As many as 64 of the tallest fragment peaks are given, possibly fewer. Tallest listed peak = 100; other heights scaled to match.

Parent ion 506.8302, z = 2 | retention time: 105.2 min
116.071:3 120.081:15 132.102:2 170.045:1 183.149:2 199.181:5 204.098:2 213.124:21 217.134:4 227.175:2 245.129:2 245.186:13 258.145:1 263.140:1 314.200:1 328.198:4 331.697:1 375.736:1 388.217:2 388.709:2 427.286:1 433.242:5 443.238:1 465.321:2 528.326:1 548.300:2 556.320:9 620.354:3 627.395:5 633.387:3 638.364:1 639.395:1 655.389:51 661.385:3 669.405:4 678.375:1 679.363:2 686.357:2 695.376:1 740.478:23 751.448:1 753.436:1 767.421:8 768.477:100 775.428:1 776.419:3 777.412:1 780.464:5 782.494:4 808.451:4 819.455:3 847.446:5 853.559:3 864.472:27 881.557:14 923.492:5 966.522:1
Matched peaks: {"132.102": "y1", "227.175": "y2-18", "245.186": "y2", "328.198": "b6(2+)", "375.736": "b7-18(2+)", "443.238": "b4", "528.326": "a5", "556.320": "b5", "627.395": "a6", "638.364": "b6-17", "655.389": "b6", "740.478": "a7", "751.448": "b7-17", "768.477": "b7", "853.559": "a8", "881.557": "b8"}
Suggested sequence: QRSALVLLL, secure
PTMs: none | Calculated mass: 1011.6441 Da | Precursor mass error: +1.8 ppm | Explained intensity: 59% | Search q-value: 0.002 | Protein's organism: Homo sapiens

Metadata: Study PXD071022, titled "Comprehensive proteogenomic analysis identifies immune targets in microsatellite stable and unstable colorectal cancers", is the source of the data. Sample origin: Homo sapiens. Experimental condition: material: primary tumor tissue (colon); clinical group: colorectal adenocarcinoma; extract: HLA class I peptides (W6/32 immunoprecipitation). Undigested sample; no protease applied. Measurements were performed with Orbitrap Ascend as the instrument.